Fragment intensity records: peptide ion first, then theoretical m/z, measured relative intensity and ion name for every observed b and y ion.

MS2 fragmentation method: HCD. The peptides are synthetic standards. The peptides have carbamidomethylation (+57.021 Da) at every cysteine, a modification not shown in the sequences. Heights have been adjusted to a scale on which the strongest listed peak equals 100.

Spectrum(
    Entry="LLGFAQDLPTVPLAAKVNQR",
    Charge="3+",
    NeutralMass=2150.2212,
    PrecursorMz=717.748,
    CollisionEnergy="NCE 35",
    ions=[
    (175.12, 40, "y1"),
    (227.18, 50, "b2"),
    (284.20, 36, "b3"),
    (303.18, 6, "y2"),
    (417.22, 10, "y3"),
    (450.27, 6, "y8^2"),
    (498.80, 52, "y9^2"),
    (516.29, 15, "y4"),
    (548.34, 7, "y10^2"),
    (644.38, 8, "y5"),
    (647.39, 69, "y12^2"),
    (703.93, 19, "y13^2"),
    (715.42, 18, "y6"),
    (761.44, 17, "y14^2"),
    (786.46, 19, "y7"),
    (825.47, 7, "y15^2"),
    (860.99, 10, "y16^2"),
    (996.59, 100, "y9"),
    (1293.76, 43, "y12")
]
)

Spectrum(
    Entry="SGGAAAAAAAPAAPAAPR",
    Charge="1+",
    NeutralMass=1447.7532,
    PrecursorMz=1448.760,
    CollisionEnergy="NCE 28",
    ions=[
    (272.17, 30, "y2"),
    (343.21, 19, "y3"),
    (486.23, 13, "b7"),
    (511.30, 61, "y5"),
    (557.27, 23, "b8"),
    (582.34, 26, "y6"),
    (628.30, 38, "b9"),
    (699.34, 100, "b10"),
    (750.43, 57, "y8"),
    (796.39, 11, "b11"),
    (821.46, 24, "y9"),
    (867.43, 19, "b12"),
    (892.50, 17, "y10"),
    (938.47, 72, "b13"),
    (963.54, 20, "y11"),
    (1034.57, 21, "y12"),
    (1105.61, 13, "y13"),
    (1176.65, 14, "y14"),
    (1177.60, 24, "b16"),
    (1274.65, 9, "b17"),
    (1304.71, 31, "y16")
]
)

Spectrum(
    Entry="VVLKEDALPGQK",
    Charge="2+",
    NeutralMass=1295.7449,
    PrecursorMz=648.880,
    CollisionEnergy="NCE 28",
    ions=[
    (147.11, 65, "y1"),
    (199.14, 44, "b2"),
    (275.17, 3, "y2"),
    (312.23, 7, "b3"),
    (332.19, 7, "y3"),
    (429.25, 100, "y4"),
    (440.32, 2, "b4"),
    (493.27, 35, "y9^2"),
    (542.33, 7, "y5"),
    (549.81, 56, "y10^2"),
    (569.37, 6, "b5"),
    (599.35, 18, "y11^2"),
    (613.37, 15, "y6"),
    (684.39, 8, "b6"),
    (728.39, 18, "y7"),
    (755.43, 6, "b7"),
    (857.44, 55, "y8"),
    (868.51, 23, "b8"),
    (985.53, 29, "y9"),
    (1022.59, 3, "b10"),
    (1098.62, 26, "y10")
]
)